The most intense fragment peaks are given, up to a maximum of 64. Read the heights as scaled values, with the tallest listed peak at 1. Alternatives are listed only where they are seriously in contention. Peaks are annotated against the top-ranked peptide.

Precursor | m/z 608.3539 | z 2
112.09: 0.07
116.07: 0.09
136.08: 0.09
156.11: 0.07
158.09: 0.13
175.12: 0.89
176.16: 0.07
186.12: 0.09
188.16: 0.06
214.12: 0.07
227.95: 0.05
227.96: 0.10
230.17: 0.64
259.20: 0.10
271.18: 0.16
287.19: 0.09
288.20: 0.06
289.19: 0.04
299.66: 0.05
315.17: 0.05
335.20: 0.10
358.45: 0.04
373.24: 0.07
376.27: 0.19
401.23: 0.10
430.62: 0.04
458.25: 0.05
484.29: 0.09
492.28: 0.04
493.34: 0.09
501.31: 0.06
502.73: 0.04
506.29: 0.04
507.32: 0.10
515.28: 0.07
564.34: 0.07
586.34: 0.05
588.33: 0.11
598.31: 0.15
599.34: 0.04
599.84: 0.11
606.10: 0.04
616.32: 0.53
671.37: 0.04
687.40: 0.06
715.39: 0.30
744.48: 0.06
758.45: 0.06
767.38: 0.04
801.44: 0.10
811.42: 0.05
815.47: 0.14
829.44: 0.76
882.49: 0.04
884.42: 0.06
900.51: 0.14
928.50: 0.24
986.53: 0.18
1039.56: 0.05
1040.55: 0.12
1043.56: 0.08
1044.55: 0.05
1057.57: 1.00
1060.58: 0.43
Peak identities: 175.12 is y1 +R, 288.20 is y2 +L, 501.31 is y4 +NV, 758.45 is y7 +GTV, 815.47 is y8 +G, 287.19 is b1 +[TMT6plex]-G, 401.23 is b2 +N, 458.25 is b3 +G, 515.28 is b4 +G, 616.32 is b5 +T, 715.39 is b6 +V, 829.44 is b7 +N, 928.50 is b8 +V, 158.09 is y1-NH3, 271.18 is y2-NH3, 484.29 is y4-NH3, 598.31 is b5-H2O, 811.42 is b7-H2O, 259.20 is a1, 373.24 is a2, 588.33 is a5, 687.40 is a6, 801.44 is a7, 900.51 is a8, 599.34 is p-H2O^2+, 599.84 is p-NH3^2+, 186.12 is int. VN-CO, 214.12 is int. VN, 315.17 is int. TVN, 112.09 is imm R-NH3, 230.17 is tag ion
Candidate: [TMT6plex]-GNGGTVNVLR
Match confidence: 0.99
Other candidates: none
Calculated mass: 1214.6934 Da | Error: -0.1 ppm | Share of listed intensity explained: 61% | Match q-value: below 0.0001 | Precursor neutral mass: 1214.693 Da

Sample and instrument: Material from Drosophila melanogaster was analysed. Recorded for this sample: material: embryos; time: 18-24 h after egg laying; extract: anti-HA immunoprecipitation; mixed conditions: BRWD3-HA IP and Oregon-R control IP, 3 replicates each. Cleavage enzyme: trypsin. Fragmentation by HCD; spectra measured on Orbitrap Fusion.